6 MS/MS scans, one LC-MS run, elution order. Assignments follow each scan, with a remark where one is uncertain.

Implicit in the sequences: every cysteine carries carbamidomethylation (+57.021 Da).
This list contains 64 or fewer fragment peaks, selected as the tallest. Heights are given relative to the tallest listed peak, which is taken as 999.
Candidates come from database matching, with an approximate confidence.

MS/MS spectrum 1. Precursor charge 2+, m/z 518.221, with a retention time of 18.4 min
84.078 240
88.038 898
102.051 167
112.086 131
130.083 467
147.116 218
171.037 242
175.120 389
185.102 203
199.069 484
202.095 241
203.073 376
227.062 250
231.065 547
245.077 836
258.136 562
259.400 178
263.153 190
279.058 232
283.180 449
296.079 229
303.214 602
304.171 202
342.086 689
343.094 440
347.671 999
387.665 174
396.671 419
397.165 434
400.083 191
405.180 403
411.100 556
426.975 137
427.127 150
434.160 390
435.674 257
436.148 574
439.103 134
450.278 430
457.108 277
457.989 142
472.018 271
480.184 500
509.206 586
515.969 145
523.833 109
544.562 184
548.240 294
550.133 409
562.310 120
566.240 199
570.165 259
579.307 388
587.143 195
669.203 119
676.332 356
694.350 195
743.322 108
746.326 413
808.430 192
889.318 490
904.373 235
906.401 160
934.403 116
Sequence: (pyro)-QDDDEFRK
Certainty: tentative
Neutral mass: 1034.427 Da
Fragment annotation:
88.038 → immonium D
112.086 → immonium R-NH3
130.083 → y1-NH3
199.069 → a2
227.062 → b2
303.214 → y2
342.086 → b3
347.671 → y5++
396.671 → y6-NH3++
439.103 → b4-H2O
450.278 → y3
457.108 → b4
509.206 → p-H2O++
676.332 → y5-H2O
694.350 → y5
889.318 → b7
906.401 → y7-H2O

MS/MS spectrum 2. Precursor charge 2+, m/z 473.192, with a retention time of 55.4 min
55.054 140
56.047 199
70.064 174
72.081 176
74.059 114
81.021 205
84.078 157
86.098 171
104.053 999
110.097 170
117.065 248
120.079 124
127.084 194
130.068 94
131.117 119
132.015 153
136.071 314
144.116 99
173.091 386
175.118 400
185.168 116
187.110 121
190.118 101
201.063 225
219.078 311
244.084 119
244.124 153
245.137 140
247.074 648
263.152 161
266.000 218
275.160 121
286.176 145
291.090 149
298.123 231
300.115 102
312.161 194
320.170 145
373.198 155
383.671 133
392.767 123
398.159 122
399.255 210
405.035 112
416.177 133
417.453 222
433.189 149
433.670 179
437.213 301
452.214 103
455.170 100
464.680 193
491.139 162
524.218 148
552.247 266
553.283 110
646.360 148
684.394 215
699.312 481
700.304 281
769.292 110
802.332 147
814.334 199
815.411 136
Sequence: MDFDFDR
Certainty: good
Neutral mass: 944.369 Da
Fragment annotation:
104.053 → immonium M
120.079 → immonium F
175.118 → y1
219.078 → a2
247.074 → b2
437.213 → y3
464.680 → p-NH3++
552.247 → y4
699.312 → y5
814.334 → y6

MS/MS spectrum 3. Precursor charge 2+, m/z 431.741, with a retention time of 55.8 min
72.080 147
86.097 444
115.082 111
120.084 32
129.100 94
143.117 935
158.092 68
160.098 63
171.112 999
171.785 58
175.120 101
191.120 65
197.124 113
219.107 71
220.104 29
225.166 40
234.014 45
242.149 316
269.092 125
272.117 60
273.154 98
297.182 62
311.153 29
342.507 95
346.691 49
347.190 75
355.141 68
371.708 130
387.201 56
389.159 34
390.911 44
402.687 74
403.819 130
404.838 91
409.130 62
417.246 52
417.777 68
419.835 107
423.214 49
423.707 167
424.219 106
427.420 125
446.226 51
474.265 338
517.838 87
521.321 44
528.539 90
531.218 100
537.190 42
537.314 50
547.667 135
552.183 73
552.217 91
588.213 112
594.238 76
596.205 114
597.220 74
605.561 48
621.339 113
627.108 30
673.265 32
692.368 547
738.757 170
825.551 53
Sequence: GIAFGELR
Certainty: fair
Neutral mass: 861.467 Da
Fragment annotation:
86.097 → immonium L/I
120.084 → immonium F
143.117 → a2
158.092 → y1-NH3
171.112 → b2
175.120 → y1
242.149 → b3
346.691 → y6++
417.246 → y3
474.265 → y4
621.339 → y5
692.368 → y6

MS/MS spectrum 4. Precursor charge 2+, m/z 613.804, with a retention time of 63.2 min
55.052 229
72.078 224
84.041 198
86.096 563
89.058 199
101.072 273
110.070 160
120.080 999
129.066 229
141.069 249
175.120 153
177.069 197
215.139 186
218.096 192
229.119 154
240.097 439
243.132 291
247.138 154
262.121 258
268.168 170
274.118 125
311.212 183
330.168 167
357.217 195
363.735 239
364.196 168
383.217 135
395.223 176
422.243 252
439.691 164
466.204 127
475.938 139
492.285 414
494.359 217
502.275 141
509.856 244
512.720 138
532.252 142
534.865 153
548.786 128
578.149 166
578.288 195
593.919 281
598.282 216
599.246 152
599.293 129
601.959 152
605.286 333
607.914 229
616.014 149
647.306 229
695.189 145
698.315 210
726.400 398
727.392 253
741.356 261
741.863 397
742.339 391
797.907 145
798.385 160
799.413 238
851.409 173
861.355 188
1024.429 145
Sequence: (pyro)-QQFNPHGFLR
Certainty: speculative
Neutral mass: 1225.593 Da
Fragment annotation:
86.096 → immonium L/I
101.072 → immonium Q
110.070 → immonium H
120.080 → immonium F
175.120 → y1
240.097 → b2
492.285 → y4
605.286 → p-NH3++
726.400 → y6

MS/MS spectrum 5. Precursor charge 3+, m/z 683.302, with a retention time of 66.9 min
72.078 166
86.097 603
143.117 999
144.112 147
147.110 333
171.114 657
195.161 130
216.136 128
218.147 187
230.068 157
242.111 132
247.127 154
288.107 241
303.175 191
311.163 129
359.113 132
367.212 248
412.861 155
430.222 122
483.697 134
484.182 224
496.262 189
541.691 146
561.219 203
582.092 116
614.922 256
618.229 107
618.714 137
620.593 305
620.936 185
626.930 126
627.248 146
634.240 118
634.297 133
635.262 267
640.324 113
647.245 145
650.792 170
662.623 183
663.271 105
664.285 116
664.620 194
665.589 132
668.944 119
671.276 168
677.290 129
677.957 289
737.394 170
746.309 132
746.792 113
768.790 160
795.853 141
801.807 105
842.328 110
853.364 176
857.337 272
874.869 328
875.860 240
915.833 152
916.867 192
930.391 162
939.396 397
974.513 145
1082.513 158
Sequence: unknown
Neutral mass: 2046.884 Da

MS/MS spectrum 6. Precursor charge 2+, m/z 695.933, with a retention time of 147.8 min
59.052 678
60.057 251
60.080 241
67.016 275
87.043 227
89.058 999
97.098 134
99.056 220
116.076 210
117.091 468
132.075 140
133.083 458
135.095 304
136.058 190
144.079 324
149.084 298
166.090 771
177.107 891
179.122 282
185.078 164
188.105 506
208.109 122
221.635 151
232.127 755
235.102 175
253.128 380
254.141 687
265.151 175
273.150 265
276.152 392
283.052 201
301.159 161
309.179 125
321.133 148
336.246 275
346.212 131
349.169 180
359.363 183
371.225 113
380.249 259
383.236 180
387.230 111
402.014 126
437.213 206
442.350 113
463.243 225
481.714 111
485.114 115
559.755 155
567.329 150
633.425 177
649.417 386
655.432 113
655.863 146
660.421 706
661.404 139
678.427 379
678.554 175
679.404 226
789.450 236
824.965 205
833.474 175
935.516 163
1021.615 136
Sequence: no peptide assigned
Neutral mass: 1389.851 Da

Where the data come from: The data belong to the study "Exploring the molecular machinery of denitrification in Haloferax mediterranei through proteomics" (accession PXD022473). Sampled organism(s): Haloferax mediterranei ATCC 33500. The sample: strain: R-4 (ATCC 33500); material: membrane fraction (detergent micelles); genotype: wild type; treatment: anaerobic with 50 mM nitrate (denitrifying); time: 6 days anaerobic incubation; medium: 20% salt water with 0.5% yeast extract; extract: Triton X-100 solubilised membrane proteins; method: reversed-phase peptide LC, positive ESI QTOF, Auto MS/MS. Peptides were generated by digestion with trypsin. The peptide ions were fragmented by CID.